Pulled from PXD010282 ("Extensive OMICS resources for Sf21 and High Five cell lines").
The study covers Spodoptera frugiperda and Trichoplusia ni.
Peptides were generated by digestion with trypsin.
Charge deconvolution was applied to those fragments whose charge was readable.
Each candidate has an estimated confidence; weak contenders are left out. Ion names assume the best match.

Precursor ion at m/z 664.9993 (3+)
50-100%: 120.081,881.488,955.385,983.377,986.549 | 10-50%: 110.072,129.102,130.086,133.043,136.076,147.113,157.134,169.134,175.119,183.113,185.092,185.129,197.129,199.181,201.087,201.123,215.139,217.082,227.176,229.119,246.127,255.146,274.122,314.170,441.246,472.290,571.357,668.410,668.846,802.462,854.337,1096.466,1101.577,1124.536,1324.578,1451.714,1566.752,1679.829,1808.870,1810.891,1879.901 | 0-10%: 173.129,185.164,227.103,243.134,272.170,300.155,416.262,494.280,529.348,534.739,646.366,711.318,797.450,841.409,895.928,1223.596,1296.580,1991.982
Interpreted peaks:
y1 +R 175.119
y5 646.366
y9 1124.536
y10 +V 1223.596
y11++ +I 668.846
y12 +D 1451.714
y13 +D 1566.752
y14 +I 1679.829
y15 +E 1808.870
y16 +A 1879.901
b2 +LA 185.129
b3 +E 314.170
y15-H2O++ 895.928
a2 157.134
F immonium 120.081
Peptide: LAEIDDIVSEFDRVSER
Conf.: 0.55
Also possible: IAEIDDIVSEFDRVSER, 0.40
The I/L forms fit the peaks equally well.
Neutral mass: 1991.976 Da